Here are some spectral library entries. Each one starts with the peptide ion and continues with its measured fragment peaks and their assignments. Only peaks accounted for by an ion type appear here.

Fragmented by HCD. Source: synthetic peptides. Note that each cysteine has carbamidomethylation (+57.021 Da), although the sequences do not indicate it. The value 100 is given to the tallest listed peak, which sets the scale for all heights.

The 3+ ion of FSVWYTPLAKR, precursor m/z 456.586
120.081 100 F immonium
136.076 13 Y immonium
159.091 20 W immonium
175.119 9 y1
207.112 46 a2
217.096 12 b2-H2O
235.107 38 b2
237.123 6 internal YT-CO
258.160 9 internal VW-CO
265.118 7 internal YT
286.155 19 internal VW
292.697 28 y5++
313.223 22 internal LAK
316.165 19 b3-H2O
322.155 15 internal WY-CO
343.220 15 y6++
350.148 9 internal WY
373.187 8 internal SVW
374.251 7 y3
378.552 8 y9+++
415.747 6 y7-H2O++
424.752 30 y7++
451.197 6 internal WYT
487.335 5 y4
508.786 22 y8-H2O++
509.281 24 y8-NH3++
517.792 90 y8++
567.326 48 y9++
584.387 66 y5
610.842 50 y10++
685.434 38 y6
848.497 39 y7
Conf.: 99%

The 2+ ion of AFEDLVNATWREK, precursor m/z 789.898
129.100 9 y1-H2O
147.111 13 y1
191.115 10 a2
219.111 18 b2
276.151 8 y2
348.153 5 b3
432.249 14 y3
463.184 23 b4
558.810 29 y9++
576.264 34 b5
616.330 22 y10++
618.324 12 y4
647.340 6 a6
652.324 4 b11++
675.339 29 b6
680.846 37 y11++
719.379 27 y5
754.364 13 y12++
780.904 79 precursor-H2O++
781.390 100 precursor-NH3++
843.388 5 b8-NH3
860.397 15 b8
886.434 5 y7-H2O
887.431 7 y7-NH3
904.463 67 y7
986.481 6 y8-NH3
1003.534 39 y8
1116.599 9 y9
1231.627 13 y10
1303.628 10 b11
1360.671 9 y11
1432.696 17 b12
Conf.: 99%